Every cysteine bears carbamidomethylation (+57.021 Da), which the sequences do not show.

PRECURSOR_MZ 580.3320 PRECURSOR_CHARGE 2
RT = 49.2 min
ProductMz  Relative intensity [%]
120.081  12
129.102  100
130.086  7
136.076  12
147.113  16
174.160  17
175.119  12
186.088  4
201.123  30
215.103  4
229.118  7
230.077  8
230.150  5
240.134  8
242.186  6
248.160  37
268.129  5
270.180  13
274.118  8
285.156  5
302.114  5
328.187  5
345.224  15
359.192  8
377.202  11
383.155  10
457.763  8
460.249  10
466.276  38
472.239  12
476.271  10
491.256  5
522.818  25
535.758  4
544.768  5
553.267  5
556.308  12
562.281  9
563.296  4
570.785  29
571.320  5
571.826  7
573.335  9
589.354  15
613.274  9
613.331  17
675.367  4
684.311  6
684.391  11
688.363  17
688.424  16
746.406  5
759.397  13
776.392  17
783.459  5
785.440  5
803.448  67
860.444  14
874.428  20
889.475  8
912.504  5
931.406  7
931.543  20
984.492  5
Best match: DLKDVIVETK - 99%
PTMs: none; Monoisotopic mass: 1158.6496 Da; Share of listed intensity explained: 57%; Bonds covered: 9 of 9; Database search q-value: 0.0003; Organism: Candida albicans; Measured neutral mass: 1158.649 Da
Ion assignments: 129.102 y1-H2O, 130.086 y1-NH3, 147.113 y1, 201.123 a2, 215.103 DV internal, 229.118 b2, 230.150 y2-H2O, 242.186 LK internal, 248.160 y2, 328.187 DVI internal, 359.192 y3-H2O, 377.202 y3, 457.763 y8-NH3^2+, 466.276 y8^2+, 472.239 b4, 476.271 y4, 522.818 y9^2+, 571.320 precursor-H2O^2+, 571.826 precursor-H2O^2+ isotope, 589.354 y5, 684.391 b6, 688.424 y6, 783.459 b7, 785.440 y7-H2O, 803.448 y7, 912.504 b8, 931.543 y8
Apparently also in the isolation window: DWNALQASEK (2+, m/z 581.28): 302.114 b2, 562.281 y5, 675.367 y6, 746.406 y7, 860.444 y8

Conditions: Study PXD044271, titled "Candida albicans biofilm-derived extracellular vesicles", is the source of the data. Sample: Candida albicans. The sample: strain: SC5314; material: biofilm-derived extracellular vesicles; medium: RPMI 1640 with HEPES; time: 48 h biofilm growth. Proteins were proteolysed with trypsin. The mass spectrometer was Q Exactive HF.